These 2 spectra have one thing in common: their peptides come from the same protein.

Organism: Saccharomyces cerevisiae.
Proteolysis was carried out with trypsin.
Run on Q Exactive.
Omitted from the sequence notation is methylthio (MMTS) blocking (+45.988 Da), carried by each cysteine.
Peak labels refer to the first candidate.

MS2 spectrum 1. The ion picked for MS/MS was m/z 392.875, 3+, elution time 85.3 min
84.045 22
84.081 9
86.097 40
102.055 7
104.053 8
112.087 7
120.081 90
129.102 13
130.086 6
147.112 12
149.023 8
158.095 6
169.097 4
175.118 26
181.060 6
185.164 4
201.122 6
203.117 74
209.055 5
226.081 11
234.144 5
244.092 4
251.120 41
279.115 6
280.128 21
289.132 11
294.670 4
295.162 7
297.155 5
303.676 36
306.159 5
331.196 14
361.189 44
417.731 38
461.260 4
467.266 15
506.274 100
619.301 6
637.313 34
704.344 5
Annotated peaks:
immonium E-H2O: 84.045
immonium L/I: 86.097
a1: 102.055
immonium R-NH3: 112.087
immonium F: 120.081
y1: 175.118
b2-H2O: 226.081
b2: 244.092
y4-NH3++: 295.162
y4++: 303.676
y5++: 361.189
y6++: 417.731
y3-NH3: 461.260
y7++: 467.266
y5-NH3: 704.344
Hits: {"ENVLDQFRR": "99%"}

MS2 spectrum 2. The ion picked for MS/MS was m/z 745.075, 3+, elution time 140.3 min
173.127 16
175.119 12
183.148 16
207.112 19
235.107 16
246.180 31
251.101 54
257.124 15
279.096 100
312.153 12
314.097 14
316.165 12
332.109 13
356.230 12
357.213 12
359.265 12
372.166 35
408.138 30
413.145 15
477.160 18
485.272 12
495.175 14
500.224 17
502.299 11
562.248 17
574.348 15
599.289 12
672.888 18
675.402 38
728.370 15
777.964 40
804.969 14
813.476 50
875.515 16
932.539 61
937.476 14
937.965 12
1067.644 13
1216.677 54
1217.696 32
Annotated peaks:
y2: 246.180
a2: 251.101
b2: 279.096
int. DES-H2O: 314.097
int. DES: 332.109
y3: 359.265
b3: 408.138
b4-H2O: 477.160
b4: 495.175
y5: 574.348
y13++: 672.888
y6: 675.402
y15++: 777.964
y16-NH3++: 804.969
y16++: 813.476
y8: 875.515
y9: 932.539
b18++: 937.965
y12: 1216.677
Hits: {"YDESIAPLKGNLGSLTSQLVK": "99%"}

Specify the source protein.
Protein SEY1 (SEY1, Q99287).

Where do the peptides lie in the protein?
YDESIAPLKGNLGSLTSQLVK (318-338), ENVLDQFRR (654-662).

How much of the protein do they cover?
They cover 4% of the protein, 30 of its 776 residues.